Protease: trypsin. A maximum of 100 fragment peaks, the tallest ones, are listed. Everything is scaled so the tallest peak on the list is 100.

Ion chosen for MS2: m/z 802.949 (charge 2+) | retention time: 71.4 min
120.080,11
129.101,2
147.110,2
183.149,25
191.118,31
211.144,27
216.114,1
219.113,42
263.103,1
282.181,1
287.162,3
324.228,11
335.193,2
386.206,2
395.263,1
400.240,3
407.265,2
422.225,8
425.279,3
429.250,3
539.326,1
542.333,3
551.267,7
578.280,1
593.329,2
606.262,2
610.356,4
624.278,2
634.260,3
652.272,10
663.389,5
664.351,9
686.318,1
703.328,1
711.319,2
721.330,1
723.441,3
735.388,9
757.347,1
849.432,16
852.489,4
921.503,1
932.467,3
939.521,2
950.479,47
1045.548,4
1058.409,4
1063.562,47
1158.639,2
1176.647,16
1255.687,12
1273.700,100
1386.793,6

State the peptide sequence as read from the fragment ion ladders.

Precursor m/z = 802.949, charge = 2+, neutral mass = 1603.883 Da.

We read the y series from the C-terminus, starting from water plus a proton (19.018):
y1 147.110: +128.092 = K
y3 335.193: +188.083 = perhaps S + T (order unknown)
y4 422.225: +87.032 = S
y5 551.267: +129.042 = E
y6 664.351: +113.084 = L/I
y7 735.388: +71.037 = A
y8 849.432: +114.044 = N
y9 950.479: +101.047 = T
y10 1063.562: +113.083 = L/I
y11 1176.647: +113.085 = L/I
y12 1273.700: +97.053 = P
y13 1386.793: +113.093 = L/I
From the last y ion up to MH+: 218.10 = perhaps A + F (order unknown)

b series, reading in from the N-terminus, initial value a proton (1.007):
b2 219.113: +218.106 = perhaps A + F (order unknown)
b4 429.250: +210.137 = perhaps L/I + P (order unknown)
b5 542.333: +113.083 = L/I

Reading, N- to C-terminus: [218.106]LPLLTNALES[188.083]K (unresolved stretches are given as masses). Leu and Ile weigh the same, so both are written L.

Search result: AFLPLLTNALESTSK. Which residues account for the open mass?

AF weighs 218.106, for the gap of 218.106.
TS weighs 188.080, for the gap of 188.083.
Whole peptide: calculated 1603.882 Da, measured 1603.883.

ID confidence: near certain
Peak annotations:
120.080  immonium F
129.101  y1-H2O
147.110  y1
183.149  internal LP-CO
191.118  a2
211.144  internal LP
219.113  b2
324.228  internal LPL
335.193  y3
422.225  y4
425.279  internal PLLT
429.250  b4
542.333  b5
551.267  y5
610.356  internal PLLTNA
664.351  y6
735.388  y7
849.432  y8
932.467  y9-H2O
950.479  y9
1045.548  y10-H2O
1063.562  y10
1158.639  y11-H2O
1176.647  y11
1255.687  y12-H2O
1273.700  y12
1386.793  y13